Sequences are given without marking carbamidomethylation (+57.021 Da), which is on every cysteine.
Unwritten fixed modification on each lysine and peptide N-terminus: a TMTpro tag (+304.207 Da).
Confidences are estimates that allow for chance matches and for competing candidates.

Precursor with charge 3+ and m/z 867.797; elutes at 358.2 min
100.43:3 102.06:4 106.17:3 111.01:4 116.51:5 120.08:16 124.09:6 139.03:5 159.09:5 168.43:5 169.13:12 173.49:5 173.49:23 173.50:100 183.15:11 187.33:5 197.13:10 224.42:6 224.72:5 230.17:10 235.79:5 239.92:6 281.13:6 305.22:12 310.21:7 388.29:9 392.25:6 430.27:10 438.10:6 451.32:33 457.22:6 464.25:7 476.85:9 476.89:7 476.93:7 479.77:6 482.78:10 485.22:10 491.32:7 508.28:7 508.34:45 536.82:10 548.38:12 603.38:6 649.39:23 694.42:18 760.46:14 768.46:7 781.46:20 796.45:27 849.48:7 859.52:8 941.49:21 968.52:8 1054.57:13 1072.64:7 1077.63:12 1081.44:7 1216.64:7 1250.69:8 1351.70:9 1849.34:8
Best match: SVSAFAPICNPVLCSWGK
Probability correct: 0.99
PTMs: only the fixed ones
Chemical formula: C105[13C]14H187N25[15N]4O31S2
Calculated monoisotopic mass: 2600.3740 Da
Intensity explained: 43%
Bond coverage: 12 of 17
Residues whose order the peaks leave open: S3-A4, A6-I8, C9-N10, P11-V12
Peak labels:
100.43 3 unassigned
102.06 4 unassigned
106.17 3 unassigned
111.01 4 unassigned
116.51 5 unassigned
120.08 16 imm(F)
124.09 6 unassigned
139.03 5 unassigned
159.09 5 imm(W)
168.43 5 unassigned
169.13 12 unassigned
173.49 5 unassigned
173.49 23 unassigned
173.50 100 unassigned
183.15 11 unassigned
187.33 5 unassigned
197.13 10 unassigned
224.42 6 unassigned
224.72 5 unassigned
230.17 10 unassigned
235.79 5 unassigned
239.92 6 unassigned
281.13 6 unassigned
305.22 12 tag ion
310.21 7 PVL internal
388.29 9 unassigned
392.25 6 b1
430.27 10 unassigned
438.10 6 unassigned
451.32 33 y1
457.22 6 unassigned
464.25 7 unassigned
476.85 9 unassigned
476.89 7 unassigned
476.93 7 unassigned
479.77 6 unassigned
482.78 10 unassigned
485.22 10 PICN internal
491.32 7 b2
508.28 7 unassigned
508.34 45 y2
536.82 10 unassigned
548.38 12 unassigned
603.38 6 unassigned
649.39 23 b4
694.42 18 y3
760.46 14 unassigned
768.46 7 a5
781.46 20 y4
796.45 27 b5
849.48 7 b6-H2O
859.52 8 unassigned
941.49 21 y5
968.52 8 unassigned
1054.57 13 y6
1072.64 7 unassigned
1077.63 12 b8
1081.44 7 unassigned
1216.64 7 unassigned
1250.69 8 y8
1351.70 9 b10
1849.34 8 unassigned

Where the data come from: Sample organism: Mus musculus. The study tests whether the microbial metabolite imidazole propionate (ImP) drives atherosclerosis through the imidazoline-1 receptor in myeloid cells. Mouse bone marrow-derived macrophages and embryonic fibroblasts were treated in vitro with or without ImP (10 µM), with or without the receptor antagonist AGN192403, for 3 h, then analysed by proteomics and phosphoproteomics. Proteolysis: trypsin. Instrument = Orbitrap Fusion; fragmentation = HCD.